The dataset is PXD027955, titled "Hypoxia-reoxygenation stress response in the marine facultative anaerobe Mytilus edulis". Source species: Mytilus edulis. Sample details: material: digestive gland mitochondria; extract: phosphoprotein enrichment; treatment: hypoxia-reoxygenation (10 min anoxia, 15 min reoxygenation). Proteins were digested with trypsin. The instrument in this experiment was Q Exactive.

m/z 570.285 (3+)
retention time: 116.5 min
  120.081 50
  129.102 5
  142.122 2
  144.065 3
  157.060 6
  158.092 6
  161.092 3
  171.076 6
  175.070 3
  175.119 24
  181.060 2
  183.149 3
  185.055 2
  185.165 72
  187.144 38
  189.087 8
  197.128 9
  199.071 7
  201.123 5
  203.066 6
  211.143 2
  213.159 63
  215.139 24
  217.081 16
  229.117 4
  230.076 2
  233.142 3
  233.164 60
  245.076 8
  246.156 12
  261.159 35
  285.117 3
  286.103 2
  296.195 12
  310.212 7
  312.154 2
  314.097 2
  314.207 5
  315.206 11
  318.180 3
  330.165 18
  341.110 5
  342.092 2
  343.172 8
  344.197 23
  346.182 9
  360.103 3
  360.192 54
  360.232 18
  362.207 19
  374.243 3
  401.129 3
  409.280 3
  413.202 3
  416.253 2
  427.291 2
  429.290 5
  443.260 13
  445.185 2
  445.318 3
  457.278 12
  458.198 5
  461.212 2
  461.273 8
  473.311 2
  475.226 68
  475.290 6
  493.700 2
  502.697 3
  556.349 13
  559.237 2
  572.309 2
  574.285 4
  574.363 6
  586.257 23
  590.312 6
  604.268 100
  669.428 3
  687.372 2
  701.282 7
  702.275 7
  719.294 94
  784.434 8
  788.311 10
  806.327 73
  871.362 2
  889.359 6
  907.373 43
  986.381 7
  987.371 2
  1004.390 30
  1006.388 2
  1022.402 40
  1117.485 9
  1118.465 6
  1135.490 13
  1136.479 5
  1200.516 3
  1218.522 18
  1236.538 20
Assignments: imm(F) at 120.08, y1-NH3 at 158.09, internal TS-CO at 161.09, internal TS-H2O at 171.08, internal SD-CO at 175.07, y1 at 175.12, internal SD-H2O at 185.06, a2 at 185.17, internal IT-CO at 187.14, internal TS at 189.09, internal IT-H2O at 197.13, internal DT-H2O at 199.07, internal LD-CO at 201.12, internal SD at 203.07, b2 at 213.16, internal IT at 215.14, internal DT at 217.08, internal LD at 229.12, internal DN at 230.08, internal LF-CO at 233.16, internal DE at 245.08, y2 at 246.16, internal LF at 261.16, internal TLD-H2O at 312.15, internal TLD at 330.17, internal DED-H2O at 342.09, y3-NH3 at 343.17, internal FIT-H2O at 344.20, internal DED at 360.10, b3 at 360.23, internal FIT at 362.21, internal LFI at 374.24, y8-H2O^2 at 445.19, a4 at 445.32, y4-NH3 at 458.20, b4 at 473.31, y4 at 475.23, internal LFIT at 475.29, y9-H2O^2 at 502.70, b5-H2O at 556.35, y10-H2O^2 at 559.24, b5 at 574.36, y5-H2O at 586.26, y5 at 604.27, b6-H2O at 669.43, y6-H2O at 701.28, y6-NH3 at 702.28, y6 at 719.29, y7-H2O at 788.31, y7 at 806.33, y8-H2O at 889.36, y8 at 907.37, y9-H2O at 1004.39, y9 at 1022.40, y10-H2O at 1117.49, y10-NH3 at 1118.47, y10 at 1135.49, y11-H2O at 1218.52, y11 at 1236.54
Leading candidate: VLFITLDTSDEDNAR
Probability correct: 0.99
Mods: none; Monoisotopic mass: 1707.8315 Da; Explained intensity: 83%; Bonds covered: 12 of 14; Protein match: Protein disulfide-isomerase (MEDL_49254, A0A8S3TYR7); Organism: Mytilus edulis